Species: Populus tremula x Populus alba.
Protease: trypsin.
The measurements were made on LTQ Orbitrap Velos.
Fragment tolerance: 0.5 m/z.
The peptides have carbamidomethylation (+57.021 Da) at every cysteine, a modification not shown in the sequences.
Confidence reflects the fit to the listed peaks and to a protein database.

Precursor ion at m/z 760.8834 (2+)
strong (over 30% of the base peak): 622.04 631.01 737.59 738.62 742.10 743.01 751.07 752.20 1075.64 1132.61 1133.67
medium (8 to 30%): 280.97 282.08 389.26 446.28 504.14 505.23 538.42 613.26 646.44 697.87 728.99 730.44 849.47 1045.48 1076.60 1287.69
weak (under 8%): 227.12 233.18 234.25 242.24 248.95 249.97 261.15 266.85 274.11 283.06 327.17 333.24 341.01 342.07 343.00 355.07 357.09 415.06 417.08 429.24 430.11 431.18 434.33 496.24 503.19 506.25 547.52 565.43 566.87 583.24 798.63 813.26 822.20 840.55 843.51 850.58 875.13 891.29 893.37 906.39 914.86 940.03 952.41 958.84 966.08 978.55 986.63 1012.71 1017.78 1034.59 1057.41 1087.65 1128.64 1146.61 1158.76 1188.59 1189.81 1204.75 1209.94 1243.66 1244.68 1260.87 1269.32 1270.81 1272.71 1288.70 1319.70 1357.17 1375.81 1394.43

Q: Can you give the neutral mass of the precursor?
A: Neutral mass: 1519.752 Da; formula: (m/z − 1.00728) × 2.

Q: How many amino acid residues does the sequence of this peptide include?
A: 14 residues in total.

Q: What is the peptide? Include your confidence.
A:
1. FLQGPETDQATVSK (99%)

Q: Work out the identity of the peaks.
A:
- 1132.61: y11
- 631.01: y12^2+
- 622.04: y12-H2O^2+
- 1075.64: y10
- 1133.67: y11 isotope
- 730.44: y7-H2O
- 1076.60: y10 isotope
- 505.23: y5
- 849.47: y8
- 389.26: b3
- 1287.69: b12
- 446.28: b4
- 538.42: y10^2+
- 434.33: y4
- 429.24: b4-NH3
- 850.58: y8 isotope
- 1087.65: b10
- 233.18: a2
- 1288.70: b12 isotope
- 978.55: y9
- 261.15: b2
- 1243.66: y12-NH3
- 506.25: y5 isotope
- 333.24: y3
- 1188.59: b11

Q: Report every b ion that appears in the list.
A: b2, b3, b4, b10, b11 and b12.